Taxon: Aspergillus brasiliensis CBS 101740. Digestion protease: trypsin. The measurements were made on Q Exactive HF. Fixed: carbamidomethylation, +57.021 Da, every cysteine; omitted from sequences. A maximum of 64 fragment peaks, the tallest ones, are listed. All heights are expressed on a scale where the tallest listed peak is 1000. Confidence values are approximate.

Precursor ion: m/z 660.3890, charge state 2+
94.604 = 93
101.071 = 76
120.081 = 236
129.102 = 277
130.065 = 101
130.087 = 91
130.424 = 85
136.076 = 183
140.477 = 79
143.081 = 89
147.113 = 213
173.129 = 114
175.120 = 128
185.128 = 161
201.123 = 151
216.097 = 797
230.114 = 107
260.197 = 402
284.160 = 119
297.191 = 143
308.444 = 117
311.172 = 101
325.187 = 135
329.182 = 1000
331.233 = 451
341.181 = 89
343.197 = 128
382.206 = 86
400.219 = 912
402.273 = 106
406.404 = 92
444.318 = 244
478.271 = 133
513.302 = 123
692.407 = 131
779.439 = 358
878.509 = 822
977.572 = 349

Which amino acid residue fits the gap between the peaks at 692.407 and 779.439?
Between the peaks lies a gap of 87.032, matching serine (S), for which the residue mass is 87.032.

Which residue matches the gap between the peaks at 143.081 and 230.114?
The gap amounts to 87.033; the matching residue is serine (S) at residue mass 87.032.

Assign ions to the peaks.
175.120 = y1, 692.407 = y6, 779.439 = y7, 878.509 = y8, 977.572 = y9, 143.081 = b2, 230.114 = b3, 343.197 = b4, 325.187 = b4-H2O, 120.081 = Imm-F

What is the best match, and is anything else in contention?
AASLVVSALSFVR, 99%

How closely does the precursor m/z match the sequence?
Error +1.9 ppm vs. calculated m/z 660.3877.